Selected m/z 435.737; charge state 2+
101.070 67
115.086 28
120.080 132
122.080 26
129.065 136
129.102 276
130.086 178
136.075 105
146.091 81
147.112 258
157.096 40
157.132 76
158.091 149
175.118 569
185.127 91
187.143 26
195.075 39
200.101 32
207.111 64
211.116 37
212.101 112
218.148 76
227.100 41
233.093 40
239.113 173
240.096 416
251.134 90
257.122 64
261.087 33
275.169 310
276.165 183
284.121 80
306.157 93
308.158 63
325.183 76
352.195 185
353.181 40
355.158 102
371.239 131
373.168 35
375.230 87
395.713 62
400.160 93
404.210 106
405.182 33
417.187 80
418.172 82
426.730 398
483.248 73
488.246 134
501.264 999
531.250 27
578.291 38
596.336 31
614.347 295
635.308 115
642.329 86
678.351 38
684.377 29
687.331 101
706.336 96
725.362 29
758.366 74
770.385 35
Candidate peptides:
  QQLPEGAK, probability 0.99
Theoretical neutral mass: 869.4607 Da
Explained intensity: 58%
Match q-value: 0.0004
From protein: Thiol:disulfide interchange protein DsbA (dsbA, P32557)
Residues: 64-71
Protein's organism: Vibrio cholerae
Fragment assignments:
  501.264 y5
  240.096 b2-NH3
  426.730 p-H2O^2
  275.169 y3
  614.347 y6
  129.102 y1-H2O
  147.112 y1
  352.195 b3-H2O
  130.086 y1-NH3
  239.113 b2-H2O
  129.065 int GA
  635.308 b6-H2O
  404.210 y4
  355.158 int PEGA
  251.134 y5^2
  284.121 int PEG
  218.148 y2
  483.248 y5-H2O
  101.070 a1
  257.122 b2
  227.100 int PE
  353.181 b3-NH3
  578.291 b5-H2O
  596.336 y6-H2O

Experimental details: Sample species: Vibrio cholerae O1 biovar El Tor str. N16961. Conditions of this sample: material: cell lysate immunoprecipitate; genotype: wild type with SPA-tagged vcdP over-expression plasmid; treatment: anti-FLAG pull-down; medium: LB; time: mid-log phase. The protein sample was treated with trypsin for digestion. Fragment spectra were generated by HCD and measured on Q Exactive Plus.